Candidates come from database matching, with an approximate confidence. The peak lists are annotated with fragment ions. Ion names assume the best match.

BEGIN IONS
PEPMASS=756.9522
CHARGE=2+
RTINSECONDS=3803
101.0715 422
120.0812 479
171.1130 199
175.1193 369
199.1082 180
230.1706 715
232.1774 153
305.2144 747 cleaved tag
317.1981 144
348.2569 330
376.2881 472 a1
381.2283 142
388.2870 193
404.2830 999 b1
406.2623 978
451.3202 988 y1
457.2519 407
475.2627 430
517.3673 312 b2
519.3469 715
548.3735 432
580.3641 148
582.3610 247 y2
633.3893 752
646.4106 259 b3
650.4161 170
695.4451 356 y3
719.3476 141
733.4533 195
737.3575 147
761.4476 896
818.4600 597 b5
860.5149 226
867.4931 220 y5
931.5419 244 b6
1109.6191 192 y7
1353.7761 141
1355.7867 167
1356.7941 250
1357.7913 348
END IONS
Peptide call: (tmtpro)-VIEGDLMK(tmtpro) [strong, 95%]
Calculated mass: 1511.8878 Da
Explained intensity: 36%
Backbone bonds with an ion: 6 of 7
Neutral mass: 1511.890 Da

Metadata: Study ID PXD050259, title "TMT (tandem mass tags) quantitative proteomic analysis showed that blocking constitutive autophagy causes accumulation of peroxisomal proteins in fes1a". The sample originates from Arabidopsis thaliana. Conditions of this sample: material: seedlings; medium: MS solid medium. The digestion used trypsin. Instrument and fragmentation method: Q Exactive HF, HCD.